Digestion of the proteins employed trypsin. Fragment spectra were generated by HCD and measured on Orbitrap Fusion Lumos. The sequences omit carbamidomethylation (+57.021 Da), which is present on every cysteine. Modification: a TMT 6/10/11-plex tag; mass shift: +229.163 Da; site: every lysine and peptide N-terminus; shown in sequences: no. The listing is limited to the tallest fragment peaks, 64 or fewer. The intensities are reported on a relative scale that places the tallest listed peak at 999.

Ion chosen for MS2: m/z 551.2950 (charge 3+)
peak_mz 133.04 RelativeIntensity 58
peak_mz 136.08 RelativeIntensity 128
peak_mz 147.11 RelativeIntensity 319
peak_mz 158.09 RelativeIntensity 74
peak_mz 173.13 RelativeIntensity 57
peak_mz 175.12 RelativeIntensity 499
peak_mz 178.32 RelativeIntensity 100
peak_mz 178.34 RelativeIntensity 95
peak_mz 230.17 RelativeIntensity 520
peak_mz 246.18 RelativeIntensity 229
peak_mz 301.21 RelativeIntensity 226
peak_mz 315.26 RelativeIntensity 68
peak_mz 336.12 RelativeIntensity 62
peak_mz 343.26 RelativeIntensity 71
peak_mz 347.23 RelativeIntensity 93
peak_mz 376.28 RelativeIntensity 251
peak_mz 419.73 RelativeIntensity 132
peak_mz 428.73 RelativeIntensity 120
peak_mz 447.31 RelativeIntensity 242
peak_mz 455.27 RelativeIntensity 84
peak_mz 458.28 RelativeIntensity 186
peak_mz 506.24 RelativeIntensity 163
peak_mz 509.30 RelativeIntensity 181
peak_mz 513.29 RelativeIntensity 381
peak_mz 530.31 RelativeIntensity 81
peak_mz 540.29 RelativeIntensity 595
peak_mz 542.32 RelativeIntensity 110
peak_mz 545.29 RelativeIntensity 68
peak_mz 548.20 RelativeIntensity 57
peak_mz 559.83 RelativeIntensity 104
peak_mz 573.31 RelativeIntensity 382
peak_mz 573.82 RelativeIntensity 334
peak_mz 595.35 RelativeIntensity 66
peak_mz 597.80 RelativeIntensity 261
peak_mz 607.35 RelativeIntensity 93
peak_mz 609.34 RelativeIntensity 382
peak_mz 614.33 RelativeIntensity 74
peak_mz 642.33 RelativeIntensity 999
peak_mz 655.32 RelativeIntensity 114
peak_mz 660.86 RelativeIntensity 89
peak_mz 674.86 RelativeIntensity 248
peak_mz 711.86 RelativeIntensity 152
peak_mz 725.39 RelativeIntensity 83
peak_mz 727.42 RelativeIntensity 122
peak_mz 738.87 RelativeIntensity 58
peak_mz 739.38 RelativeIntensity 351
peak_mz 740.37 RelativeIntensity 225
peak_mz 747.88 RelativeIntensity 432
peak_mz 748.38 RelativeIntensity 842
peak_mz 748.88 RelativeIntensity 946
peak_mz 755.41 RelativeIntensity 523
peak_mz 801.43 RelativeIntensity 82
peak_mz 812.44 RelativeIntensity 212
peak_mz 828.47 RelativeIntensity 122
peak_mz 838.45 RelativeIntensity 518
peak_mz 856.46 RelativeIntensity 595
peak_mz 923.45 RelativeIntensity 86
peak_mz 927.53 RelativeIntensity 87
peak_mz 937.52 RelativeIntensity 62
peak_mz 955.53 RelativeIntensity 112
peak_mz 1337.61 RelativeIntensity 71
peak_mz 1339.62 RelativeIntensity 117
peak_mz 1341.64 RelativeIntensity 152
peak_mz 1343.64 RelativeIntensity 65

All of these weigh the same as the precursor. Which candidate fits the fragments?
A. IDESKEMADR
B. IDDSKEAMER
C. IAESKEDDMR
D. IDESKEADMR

Pick B, IDDSKEAMER. b and y ions matched: 6 for A, 12 for B, 4 for C and 6 for D.

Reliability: 99%
Annotated peaks:
| m/z | ion |
|---|---|
| 175.12 | y1 |
| 506.24 | y4 |
| 540.29 | y7++ |
| 597.80 | y8++ |
| 655.32 | y9++ |
| 343.26 | b1 |
| 458.28 | b2 |
| 573.31 | b3 |
| 509.30 | b5++ |
| 573.82 | b6++ |
| 609.34 | b7++ |
| 674.86 | b8++ |
| 158.09 | y1-NH3 |
| 642.33 | b4-H2O |
| 315.26 | a1 |
| 545.29 | prec-H2O+++ |
| 230.17 | intact tag |